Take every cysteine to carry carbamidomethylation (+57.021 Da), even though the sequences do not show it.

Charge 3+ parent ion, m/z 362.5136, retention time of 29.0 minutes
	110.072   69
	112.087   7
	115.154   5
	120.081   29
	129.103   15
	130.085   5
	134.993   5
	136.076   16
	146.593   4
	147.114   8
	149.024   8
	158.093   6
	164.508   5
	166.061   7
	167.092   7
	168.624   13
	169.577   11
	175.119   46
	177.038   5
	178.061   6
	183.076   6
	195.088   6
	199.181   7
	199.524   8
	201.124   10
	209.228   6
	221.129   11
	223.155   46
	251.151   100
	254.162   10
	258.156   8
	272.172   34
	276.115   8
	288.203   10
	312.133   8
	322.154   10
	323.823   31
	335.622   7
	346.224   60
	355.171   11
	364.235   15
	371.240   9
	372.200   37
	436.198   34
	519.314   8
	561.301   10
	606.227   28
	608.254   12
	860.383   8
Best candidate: HLLNGDNM[+15.9949]R - fairly confident
PTMs: oxidation on M8; Error: +9.7 ppm; Matched intensity: 53%; Protein match: Presequence protease, mitochondrial (PITRM1, Q5JRX3); Taxon: Homo sapiens
Assigned peaks: 175.119 is y1, 322.154 is y2, 436.198 is y3, 276.115 is y4 2+, 251.151 is b2, 364.235 is b3, 158.093 is y1-NH3, 258.156 is y2-CH4SO, 372.200 is y3-CH4SO, 346.224 is b3-H2O, 223.155 is a2, 110.072 is Imm-H, 112.087 is Imm-R-NH3

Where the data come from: Sample organism: Homo sapiens. Peptides were generated by digestion with trypsin. Fragmentation was done with HCD.